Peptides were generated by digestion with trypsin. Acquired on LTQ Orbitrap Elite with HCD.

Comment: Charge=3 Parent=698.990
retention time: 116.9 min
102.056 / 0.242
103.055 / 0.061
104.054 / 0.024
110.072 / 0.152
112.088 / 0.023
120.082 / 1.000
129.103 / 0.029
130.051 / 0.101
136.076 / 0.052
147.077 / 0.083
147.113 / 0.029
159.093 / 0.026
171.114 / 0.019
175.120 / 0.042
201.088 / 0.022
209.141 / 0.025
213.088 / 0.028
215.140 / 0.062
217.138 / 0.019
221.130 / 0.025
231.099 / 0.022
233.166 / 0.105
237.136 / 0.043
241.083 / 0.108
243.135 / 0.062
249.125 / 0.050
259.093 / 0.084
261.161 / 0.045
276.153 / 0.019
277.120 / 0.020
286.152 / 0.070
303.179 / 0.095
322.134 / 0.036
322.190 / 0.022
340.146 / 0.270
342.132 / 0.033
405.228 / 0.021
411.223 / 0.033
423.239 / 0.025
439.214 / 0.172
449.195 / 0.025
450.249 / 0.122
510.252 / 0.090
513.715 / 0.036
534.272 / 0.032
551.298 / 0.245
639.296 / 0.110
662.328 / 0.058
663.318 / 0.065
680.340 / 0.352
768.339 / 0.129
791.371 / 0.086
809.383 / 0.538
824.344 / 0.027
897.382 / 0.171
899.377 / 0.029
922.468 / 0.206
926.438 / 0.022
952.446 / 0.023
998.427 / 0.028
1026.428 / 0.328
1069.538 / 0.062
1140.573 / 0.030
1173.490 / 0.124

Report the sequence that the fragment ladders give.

The precursor ion at m/z 698.990 carries charge 3+, so its neutral mass is 2093.948 Da.

y ladder from the C-terminus, baseline water + proton = 19.018:
y1 147.077: +128.059 = Q
y2 303.179: +156.102 = R
y3 450.249: +147.070 = F
y4 551.298: +101.049 = T
y5 680.340: +129.042 = E
y6 809.383: +129.043 = E
y7 922.468: +113.085 = L/I
y8 1069.538: +147.070 = F
The whole peptide (MH+) lies 1025.42 above the last y ion, matching an open gap

The b series goes from the N-terminus, and its starting value is a proton (1.007):
b(n) 340.146: +339.139 = an open gap
b(n) 439.214: +99.068 = V
b(n) 510.252: +71.038 = A
b(n) 639.296: +129.044 = E
b(n) 768.339: +129.043 = E
b(n) 897.382: +129.043 = E
b(n) 1026.428: +129.046 = E
b(n) 1173.490: +147.062 = F

Sequence with mass gaps: (339.139 Da)VAEEEEFLEETFRQ. Any L could be I.

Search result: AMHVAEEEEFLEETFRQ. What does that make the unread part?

339.139 = AMH (calculated 339.137)
Calculated mass 2093.936 Da; observed 2093.948 Da.

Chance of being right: 0.99
Explained peaks: imm E (102.056), imm M (104.054), imm H (110.072), imm R-NH3 (112.088), imm F (120.082), y1-NH3 (130.051), y1 (147.077), internal VA (171.114), internal AE (201.088), internal HV-CO (209.141), internal ET-H2O (213.088), internal LE-CO (215.140), internal TF-CO (221.130), internal ET (231.099), internal FL-CO (233.166), internal HV (237.136), internal EE-H2O (241.083), internal LE (243.135), internal TF (249.125), internal EE (259.093), internal FL (261.161), y4++ (276.153), internal EF (277.120), y2-NH3 (286.152), y2 (303.179), b3-H2O (322.134), b3 (340.146), internal TFR (405.228), a4 (411.223), b4 (439.214), b8++ (449.195), y3 (450.249), b5 (510.252), b9++ (513.715), y4-NH3 (534.272), y4 (551.298), b6 (639.296), y5-H2O (662.328), y5-NH3 (663.318), y5 (680.340), b7 (768.339), y6-H2O (791.371), y6 (809.383), b8 (897.382), y7 (922.468), a9 (998.427), b9 (1026.428), y8 (1069.538), b10 (1173.490)